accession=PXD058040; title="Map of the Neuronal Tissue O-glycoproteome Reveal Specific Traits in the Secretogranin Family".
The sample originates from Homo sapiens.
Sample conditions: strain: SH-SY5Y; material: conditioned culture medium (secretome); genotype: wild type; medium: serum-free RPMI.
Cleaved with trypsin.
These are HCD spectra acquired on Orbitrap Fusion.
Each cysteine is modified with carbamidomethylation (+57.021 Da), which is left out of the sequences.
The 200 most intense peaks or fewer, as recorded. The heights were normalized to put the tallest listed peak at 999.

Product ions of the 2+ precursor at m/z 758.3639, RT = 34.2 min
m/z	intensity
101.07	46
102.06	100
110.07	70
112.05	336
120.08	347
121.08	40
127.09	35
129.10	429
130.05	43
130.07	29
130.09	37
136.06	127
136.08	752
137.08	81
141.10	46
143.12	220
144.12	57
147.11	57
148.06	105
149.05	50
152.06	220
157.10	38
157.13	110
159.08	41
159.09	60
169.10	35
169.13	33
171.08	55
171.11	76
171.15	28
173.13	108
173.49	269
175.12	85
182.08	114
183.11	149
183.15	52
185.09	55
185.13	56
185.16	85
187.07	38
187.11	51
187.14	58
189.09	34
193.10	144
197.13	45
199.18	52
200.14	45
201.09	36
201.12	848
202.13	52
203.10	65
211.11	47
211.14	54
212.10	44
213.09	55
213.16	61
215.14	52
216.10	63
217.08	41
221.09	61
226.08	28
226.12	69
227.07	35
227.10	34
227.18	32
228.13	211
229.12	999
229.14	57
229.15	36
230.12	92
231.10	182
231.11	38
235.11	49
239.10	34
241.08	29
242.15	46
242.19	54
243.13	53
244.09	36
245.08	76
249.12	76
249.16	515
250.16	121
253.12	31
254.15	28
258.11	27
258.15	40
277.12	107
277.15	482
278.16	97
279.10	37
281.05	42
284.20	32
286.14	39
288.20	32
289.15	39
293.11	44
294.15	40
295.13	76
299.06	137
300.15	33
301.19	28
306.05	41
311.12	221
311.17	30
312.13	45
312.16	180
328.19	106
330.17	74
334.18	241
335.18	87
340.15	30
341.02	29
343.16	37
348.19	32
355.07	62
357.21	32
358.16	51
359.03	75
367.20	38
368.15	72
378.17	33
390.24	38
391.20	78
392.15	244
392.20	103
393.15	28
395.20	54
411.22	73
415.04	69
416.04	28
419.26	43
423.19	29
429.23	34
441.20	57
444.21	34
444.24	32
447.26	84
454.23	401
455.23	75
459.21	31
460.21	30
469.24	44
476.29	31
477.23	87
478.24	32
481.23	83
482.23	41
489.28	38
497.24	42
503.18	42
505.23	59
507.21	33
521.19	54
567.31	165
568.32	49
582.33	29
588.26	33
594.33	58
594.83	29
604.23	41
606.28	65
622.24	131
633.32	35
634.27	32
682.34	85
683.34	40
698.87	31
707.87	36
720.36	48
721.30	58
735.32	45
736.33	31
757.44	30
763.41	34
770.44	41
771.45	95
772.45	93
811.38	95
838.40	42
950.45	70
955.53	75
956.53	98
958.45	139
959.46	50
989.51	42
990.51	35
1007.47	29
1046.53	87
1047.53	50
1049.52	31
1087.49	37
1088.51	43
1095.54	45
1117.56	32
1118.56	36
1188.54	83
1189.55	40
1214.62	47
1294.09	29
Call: VEVTEFEDIKSGY
Confidence: 99%
Modified residues: none
Molecular formula: C68H102N14O25
Calculated monoisotopic mass: 1514.7141 Da
Bond coverage: 10 of 12
Observed mass: 1514.713 Da
Termini: one end was not made by the enzyme
Annotation:
229.12  b2
201.12  a2
136.08  imm(Y)
454.23  y4
120.08  imm(F)
392.15  internal FED
312.16  internal EVT-H2O
567.31  y5
958.45  y8
182.08  y1
328.19  b3
102.06  imm(E)
811.38  y7
230.12  b2 M+1
477.23  internal VTEF
682.34  y6
1188.54  y10
137.08  imm(Y) M+1
455.23  y4 M+1
330.17  internal EVT
411.22  b4-H2O
221.09  y2-H2O
505.23  internal FEDI
521.19  internal EFED
202.13  a2 M+1
358.16  internal EDI
959.46  y8 M+1
568.32  y5 M+1
211.11  b2-H2O
1189.55  y10 M+1
121.08  imm(F) M+1
683.34  y6 M+1
1087.49  y9
429.23  b4
239.10  y2
507.21  internal TEFE
378.17  internal TEF
357.21  internal DIK
478.24  internal VTEF M+1
444.24  internal DIKS
340.15  internal EDI-H2O
393.15  internal FED M+1